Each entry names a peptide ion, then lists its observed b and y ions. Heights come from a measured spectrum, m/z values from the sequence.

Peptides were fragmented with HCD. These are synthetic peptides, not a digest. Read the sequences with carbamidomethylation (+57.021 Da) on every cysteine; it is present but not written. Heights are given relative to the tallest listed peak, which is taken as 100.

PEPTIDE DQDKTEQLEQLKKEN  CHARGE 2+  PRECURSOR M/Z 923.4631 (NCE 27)
133.0608 3 y(1)
244.0928 10 b(2)
359.1198 10 b(3)
390.1983 46 y(3)
487.2147 5 b(4)
518.2933 23 y(4)
588.2624 11 b(5)
631.3774 10 y(5)
717.3050 11 b(6)
744.4069 31 y(12)^2
759.4359 15 y(6)
792.9150 63 b(13)^2
801.9203 18 y(13)^2
845.3635 10 b(7)
857.4363 100 b(14)^2
865.9496 57 y(14)^2
888.4785 14 y(7)
958.4476 9 b(8)
1001.5626 11 y(8)
1087.4902 9 b(9)
1129.6212 7 y(9)
1215.5488 8 b(10)
1258.6637 11 y(10)
1328.6328 9 b(11)
1359.7114 10 y(11)
1456.7278 7 b(12)

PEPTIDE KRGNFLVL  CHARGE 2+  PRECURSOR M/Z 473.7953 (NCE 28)
132.1019 16 y(1)
231.1703 40 y(2)
285.2033 2 b(2)
302.1717 5 b(5)^2
358.7137 93 b(6)^2
408.2480 77 b(7)^2
456.2677 6 b(4)
603.3362 19 b(5)
716.4202 100 b(6)
815.4886 28 b(7)
818.4883 1 y(7)

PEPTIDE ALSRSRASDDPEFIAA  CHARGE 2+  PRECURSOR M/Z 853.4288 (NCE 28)
185.1284 1 b(2)
421.2445 1 y(4)
472.7491 11 b(9)^2
530.2625 100 b(10)^2
643.3102 8 b(12)^2
647.3399 39 y(6)
716.8444 6 b(13)^2
762.3668 4 y(7)
773.3864 9 b(14)^2
808.9050 8 b(15)^2
817.9103 5 y(15)^2
944.4908 12 b(9)
1059.5178 37 b(10)

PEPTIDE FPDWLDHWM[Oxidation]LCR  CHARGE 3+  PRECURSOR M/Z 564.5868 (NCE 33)
175.1190 20 y(1)
245.1284 17 b(2)
335.1496 13 y(2)
360.1554 11 b(3)
391.1778 4 y(5)^2
448.2337 31 y(3)
459.7073 18 y(6)^2
517.2208 20 y(7)^2
573.7628 25 y(8)^2
595.2690 13 y(4)
666.8024 55 y(9)^2
724.3159 100 y(10)^2
772.8423 56 y(11)^2
774.3457 4 b(6)
781.3484 29 y(5)
918.4073 20 y(6)
1033.4342 21 y(7)
1146.5183 7 y(8)

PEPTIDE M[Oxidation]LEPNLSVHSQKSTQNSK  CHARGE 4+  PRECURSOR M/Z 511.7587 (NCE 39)
147.1128 87 y(1)
234.1448 43 y(2)
261.1267 90 b(2)
348.1878 43 y(3)
382.1950 10 y(10)^3
390.1693 77 b(3)
396.7141 10 y(7)^2
476.2463 24 y(4)
504.2594 28 y(9)^2
552.2885 11 y(15)^3
572.7889 93 y(10)^2
577.2940 58 y(5)
622.3231 42 y(11)^2
664.3260 100 y(6)
665.8391 61 y(12)^2
722.3812 32 y(13)^2
779.4026 38 y(14)^2
784.8905 7 b(14)^2
792.4210 39 y(7)
920.4796 19 y(8)
1007.5116 55 y(9)
1144.5706 21 y(10)